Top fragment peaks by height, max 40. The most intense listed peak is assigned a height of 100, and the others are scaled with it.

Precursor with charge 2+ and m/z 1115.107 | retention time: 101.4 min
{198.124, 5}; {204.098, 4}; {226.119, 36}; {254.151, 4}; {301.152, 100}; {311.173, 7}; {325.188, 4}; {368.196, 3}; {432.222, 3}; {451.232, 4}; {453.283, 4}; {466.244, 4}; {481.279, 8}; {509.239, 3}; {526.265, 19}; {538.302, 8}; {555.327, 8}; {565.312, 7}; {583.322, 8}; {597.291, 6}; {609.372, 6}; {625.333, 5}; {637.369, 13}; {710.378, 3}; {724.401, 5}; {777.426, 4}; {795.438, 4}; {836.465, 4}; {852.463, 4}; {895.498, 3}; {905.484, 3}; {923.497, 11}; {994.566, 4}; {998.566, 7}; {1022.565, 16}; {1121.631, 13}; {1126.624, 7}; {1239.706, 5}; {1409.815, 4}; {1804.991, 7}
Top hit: AGAGLGGVPGVGGLGVSAGAVVPQPGAG
Estimated probability: 90%
Formula: C97H161N29O31
Theoretical neutral mass: 2228.1913 Da
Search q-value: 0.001
From protein: Elastin (ELN, P15502)
Organism: Homo sapiens
Precursor neutral mass: 2228.199 Da
Order not shown by the fragments: A1-V8, P9-V11, G12-S17, P23-Q24, G26-G28
Peak labels:
mz,ion
301.152,y_4
226.119,int. PQ
526.265,y_6
923.497,y_11
555.327,a_8
481.279,int. PGVGGL
583.322,b_8
565.312,b_8-H2O
311.173,int. GGVP
724.401,y_8
625.333,y_7
198.124,int. PQ-CO
451.232,int. PQPGA
795.438,y_9
836.465,b_11
466.244,b_7-H2O
852.463,y_10
204.098,y_3
254.151,int. GVP
325.188,int. VPQ
368.196,int. PGVGG
509.239,y_6-NH3

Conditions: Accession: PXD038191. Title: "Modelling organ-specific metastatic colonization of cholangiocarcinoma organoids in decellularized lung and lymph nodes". Sample: Homo sapiens. The sample: material: decellularized lung tissue. The digesting enzyme was trypsin. Fragment spectra were generated by HCD and measured on Orbitrap Fusion Lumos.